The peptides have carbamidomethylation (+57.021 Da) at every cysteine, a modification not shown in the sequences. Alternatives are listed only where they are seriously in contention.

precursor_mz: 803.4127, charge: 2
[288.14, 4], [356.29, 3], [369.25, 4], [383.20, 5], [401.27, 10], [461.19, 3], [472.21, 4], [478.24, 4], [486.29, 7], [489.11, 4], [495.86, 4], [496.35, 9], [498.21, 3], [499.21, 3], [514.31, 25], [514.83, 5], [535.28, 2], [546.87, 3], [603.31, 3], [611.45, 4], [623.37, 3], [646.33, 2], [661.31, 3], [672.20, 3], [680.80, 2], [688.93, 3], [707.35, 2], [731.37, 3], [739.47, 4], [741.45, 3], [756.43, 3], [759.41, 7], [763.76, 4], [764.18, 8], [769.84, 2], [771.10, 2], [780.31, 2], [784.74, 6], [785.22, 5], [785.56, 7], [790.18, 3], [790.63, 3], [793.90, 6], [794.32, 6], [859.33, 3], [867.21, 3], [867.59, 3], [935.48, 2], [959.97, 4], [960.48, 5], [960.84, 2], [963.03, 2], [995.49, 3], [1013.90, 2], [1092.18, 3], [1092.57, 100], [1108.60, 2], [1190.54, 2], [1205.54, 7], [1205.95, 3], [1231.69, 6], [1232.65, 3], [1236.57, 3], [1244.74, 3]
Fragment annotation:
ion	m/z
y_7	780.31
y_10	995.49
y_10++	498.21
y_11	1092.57
y_12	1205.54
y_12++	603.31
b_3	288.14
b_4	401.27
b_5	514.31
b_6	611.45
b_8	739.47
y_6-H2O	661.31
b_4-H2O	383.20
b_5-H2O	496.35
a_5	486.29
Rank 1: SSLLLPGASTQSMASR
Estimated probability: 0.90
Other possibilities: none in contention
Molecular formula: C66H116N20O24S; Monoisotopic mass: 1604.8192 Da; Share of listed intensity explained: 52%; Bonds covered: 6 of 15; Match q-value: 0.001; Precursor neutral mass: 1604.811 Da; Residues whose order the peaks leave open: S1-L3, G7-A8, T10-R16

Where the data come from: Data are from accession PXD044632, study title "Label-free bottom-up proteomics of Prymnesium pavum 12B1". Organism(s): Prymnesium parvum. Sample conditions: strain: 12B1; material: lyophilized cell pellet; extract: tryptic peptides (urea/SDS lysate). For digestion, trypsin was used. MS/MS on Orbitrap Fusion, fragmentation by CID. MS2 resolution: low (0.5 m/z tolerance).